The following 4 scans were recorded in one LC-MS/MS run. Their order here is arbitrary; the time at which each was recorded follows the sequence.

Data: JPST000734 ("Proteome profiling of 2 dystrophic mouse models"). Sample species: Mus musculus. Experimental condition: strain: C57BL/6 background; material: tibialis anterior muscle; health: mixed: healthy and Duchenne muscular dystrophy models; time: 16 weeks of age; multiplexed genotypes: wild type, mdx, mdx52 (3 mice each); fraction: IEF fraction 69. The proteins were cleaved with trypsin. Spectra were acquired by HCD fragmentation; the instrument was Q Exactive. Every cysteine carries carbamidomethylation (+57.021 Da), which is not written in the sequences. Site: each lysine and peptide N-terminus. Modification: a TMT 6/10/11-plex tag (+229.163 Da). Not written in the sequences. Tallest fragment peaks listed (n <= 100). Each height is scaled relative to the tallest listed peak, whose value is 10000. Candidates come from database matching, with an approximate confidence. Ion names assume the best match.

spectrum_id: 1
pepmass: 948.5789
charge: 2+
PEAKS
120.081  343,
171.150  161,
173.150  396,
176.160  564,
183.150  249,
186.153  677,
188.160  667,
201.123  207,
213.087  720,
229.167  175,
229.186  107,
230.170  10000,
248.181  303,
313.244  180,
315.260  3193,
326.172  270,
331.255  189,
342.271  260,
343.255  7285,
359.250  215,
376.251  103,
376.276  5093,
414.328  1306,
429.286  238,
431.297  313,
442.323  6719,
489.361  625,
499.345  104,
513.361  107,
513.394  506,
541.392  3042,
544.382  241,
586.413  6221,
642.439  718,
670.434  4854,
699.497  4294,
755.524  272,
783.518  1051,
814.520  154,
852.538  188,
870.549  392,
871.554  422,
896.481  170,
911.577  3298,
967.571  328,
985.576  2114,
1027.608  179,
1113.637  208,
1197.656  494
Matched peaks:
y1+ 376.276
y2+ 489.361
y3+ 586.413
y4+ 699.497
y5+ 814.520
y6+ 911.577
y8+ 1113.637
b1+ 343.255
b2+ 442.323
b3+ 541.392
b4+ 670.434
b5+ 783.518
b6+ 870.549
b7+ 985.576
b9+ 1197.656
y1-NH3+ 359.250
b6-H2O+ 852.538
b7-H2O+ 967.571
a1+ 315.260
a2+ 414.328
a3+ 513.394
a4+ 642.439
a5+ 755.524
internal-IS 201.123
internal-DP 213.087
internal-PDL 326.172
cleaved tag 230.170
b6+ isotope 871.554
Peptide: LVVEISDPDLPLK, 0.99
Retention time: 57.6 min

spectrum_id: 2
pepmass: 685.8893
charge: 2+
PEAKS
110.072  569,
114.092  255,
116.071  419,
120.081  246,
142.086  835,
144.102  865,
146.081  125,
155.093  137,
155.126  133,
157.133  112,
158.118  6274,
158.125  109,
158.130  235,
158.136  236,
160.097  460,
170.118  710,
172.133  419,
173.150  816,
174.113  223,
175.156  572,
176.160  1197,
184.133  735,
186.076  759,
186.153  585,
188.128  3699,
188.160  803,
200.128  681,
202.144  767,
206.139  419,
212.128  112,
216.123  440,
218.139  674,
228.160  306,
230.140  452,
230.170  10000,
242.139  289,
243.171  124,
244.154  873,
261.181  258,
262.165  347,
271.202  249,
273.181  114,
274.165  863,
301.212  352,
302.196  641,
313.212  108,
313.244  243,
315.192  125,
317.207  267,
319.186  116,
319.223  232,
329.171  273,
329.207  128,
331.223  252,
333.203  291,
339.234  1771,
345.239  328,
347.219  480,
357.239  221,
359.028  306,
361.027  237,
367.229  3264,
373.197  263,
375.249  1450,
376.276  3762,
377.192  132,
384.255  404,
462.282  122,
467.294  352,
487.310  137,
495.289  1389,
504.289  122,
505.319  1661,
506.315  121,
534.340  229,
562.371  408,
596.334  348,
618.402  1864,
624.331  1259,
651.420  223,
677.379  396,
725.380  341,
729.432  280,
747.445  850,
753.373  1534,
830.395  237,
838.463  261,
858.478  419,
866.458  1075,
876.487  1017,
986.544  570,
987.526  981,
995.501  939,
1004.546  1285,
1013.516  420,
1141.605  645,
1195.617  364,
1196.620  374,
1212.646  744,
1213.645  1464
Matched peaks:
y1+ 376.276
y2+ 505.319
y3+ 618.402
y4+ 747.445
y5+ 876.487
y6+ 1004.546
b1+ 367.229
b2+ 495.289
b3+ 624.331
b4+ 753.373
b4++ 377.192
b5+ 866.458
b6+ 995.501
y2-H2O+ 487.310
y4-H2O+ 729.432
y5-H2O+ 858.478
y6-H2O+ 986.544
y6-NH3+ 987.526
a1+ 339.234
a2+ 467.294
a3+ 596.334
a4+ 725.380
a5+ 838.463
prec-NH3++ 677.379
imm(H) 110.072
cleaved tag 230.170
Peptide: HQEELEK, 0.99
Retention time: 17.4 min

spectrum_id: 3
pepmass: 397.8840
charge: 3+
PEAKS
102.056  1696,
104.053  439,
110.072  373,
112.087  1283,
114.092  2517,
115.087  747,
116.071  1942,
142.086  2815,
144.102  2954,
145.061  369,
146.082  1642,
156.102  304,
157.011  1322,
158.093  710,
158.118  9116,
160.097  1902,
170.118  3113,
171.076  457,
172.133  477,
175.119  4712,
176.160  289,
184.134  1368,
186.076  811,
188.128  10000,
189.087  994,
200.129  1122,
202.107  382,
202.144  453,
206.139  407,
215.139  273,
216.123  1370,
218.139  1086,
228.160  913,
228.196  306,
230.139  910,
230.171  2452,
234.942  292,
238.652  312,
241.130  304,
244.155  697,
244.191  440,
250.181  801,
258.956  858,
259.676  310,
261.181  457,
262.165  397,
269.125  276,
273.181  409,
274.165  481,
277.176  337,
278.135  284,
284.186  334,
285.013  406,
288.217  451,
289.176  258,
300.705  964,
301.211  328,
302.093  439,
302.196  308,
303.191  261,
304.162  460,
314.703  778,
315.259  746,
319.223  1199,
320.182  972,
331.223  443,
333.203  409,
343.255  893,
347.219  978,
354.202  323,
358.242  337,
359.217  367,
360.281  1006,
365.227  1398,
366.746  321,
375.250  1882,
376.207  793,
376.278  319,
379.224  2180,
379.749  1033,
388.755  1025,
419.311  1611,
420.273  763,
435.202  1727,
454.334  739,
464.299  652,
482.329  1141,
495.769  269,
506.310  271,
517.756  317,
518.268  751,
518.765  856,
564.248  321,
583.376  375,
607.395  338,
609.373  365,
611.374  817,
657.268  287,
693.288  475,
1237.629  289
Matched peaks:
y1+ 175.119
y2+ 304.162
y3+ 435.202
y4+ 564.248
y5+ 693.288
b1+ 343.255
b2++ 250.181
b3++ 314.703
b4++ 379.224
y1-NH3+ 158.093
b2-NH3+ 482.329
b3-NH3+ 611.374
a1+ 315.259
imm(E) 102.056
imm(M) 104.053
imm(R-NH3) 112.087
cleaved tag 230.171
Peptide: LREEMER, 0.99
Retention time: 18.8 min

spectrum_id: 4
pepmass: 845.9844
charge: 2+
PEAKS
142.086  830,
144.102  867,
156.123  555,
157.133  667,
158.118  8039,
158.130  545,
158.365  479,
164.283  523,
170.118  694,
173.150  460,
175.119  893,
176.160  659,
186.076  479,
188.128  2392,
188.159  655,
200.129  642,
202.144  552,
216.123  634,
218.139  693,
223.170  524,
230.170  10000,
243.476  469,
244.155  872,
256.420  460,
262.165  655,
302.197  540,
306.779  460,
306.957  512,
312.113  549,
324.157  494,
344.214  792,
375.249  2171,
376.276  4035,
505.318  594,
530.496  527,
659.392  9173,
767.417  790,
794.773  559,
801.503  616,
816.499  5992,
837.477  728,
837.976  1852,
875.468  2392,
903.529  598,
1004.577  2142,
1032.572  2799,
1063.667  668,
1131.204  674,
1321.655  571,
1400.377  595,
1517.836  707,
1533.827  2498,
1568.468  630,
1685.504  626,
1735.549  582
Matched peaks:
y1+ 376.276
y2+ 505.318
y4+ 659.392
y6+ 875.468
b1+ 344.214
b3+ 816.499
b4+ 903.529
b5+ 1032.572
a5+ 1004.577
prec-NH3++ 837.477
cleaved tag 230.170
Peptide: NKDSEPGEK, 0.99
Retention time: 16.9 min